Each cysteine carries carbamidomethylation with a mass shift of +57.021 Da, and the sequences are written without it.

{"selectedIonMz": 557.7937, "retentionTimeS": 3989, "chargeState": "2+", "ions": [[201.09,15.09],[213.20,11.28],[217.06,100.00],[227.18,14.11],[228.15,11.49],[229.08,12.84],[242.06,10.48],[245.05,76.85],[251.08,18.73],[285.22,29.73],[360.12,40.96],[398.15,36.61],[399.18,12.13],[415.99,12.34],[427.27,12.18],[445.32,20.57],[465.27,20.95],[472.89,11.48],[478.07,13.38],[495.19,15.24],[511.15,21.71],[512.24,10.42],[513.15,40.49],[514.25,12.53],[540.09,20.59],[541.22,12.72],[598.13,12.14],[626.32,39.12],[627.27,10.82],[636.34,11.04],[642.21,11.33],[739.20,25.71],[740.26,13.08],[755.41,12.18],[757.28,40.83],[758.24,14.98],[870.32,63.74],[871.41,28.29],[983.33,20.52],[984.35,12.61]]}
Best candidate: DEDLFHLLI
Probability correct: 99%
Matched intensity: 51%
Cleavages seen: 5 of 8
Taxon: Bacillus subtilis
Residues the ladder does not order: D1-D3
Assignments:
| m/z | ion |
|---|---|
| 217.06 | a2 |
| 227.18 | y2-H2O or b2-H2O |
| 245.05 | y2 or b2 |
| 360.12 | b3 |
| 472.89 | b4 |
| 495.19 | y4 |
| 642.21 | y5 |
| 739.20 | b6-H2O |
| 740.26 | b6-H2O isotope |
| 755.41 | y6 |
| 757.28 | b6 |
| 758.24 | b6 isotope |
| 870.32 | y7 or b7 |
| 983.33 | b8 |
| 984.35 | b8 isotope |

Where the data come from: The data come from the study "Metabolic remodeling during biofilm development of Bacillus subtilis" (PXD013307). The biological material was derived from Bacillus subtilis subsp. subtilis NCIB 3610 = ATCC 6051 = DSM 10. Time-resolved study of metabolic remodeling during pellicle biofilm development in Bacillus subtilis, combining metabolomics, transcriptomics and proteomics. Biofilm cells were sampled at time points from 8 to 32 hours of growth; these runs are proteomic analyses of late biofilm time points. The sample: strain: NCIB 3610; material: pellicle biofilm cells; time: 32 h. Enzyme: trypsin. Fragmentation by HCD. Fragment masses are of low resolution, good to about 0.5 m/z.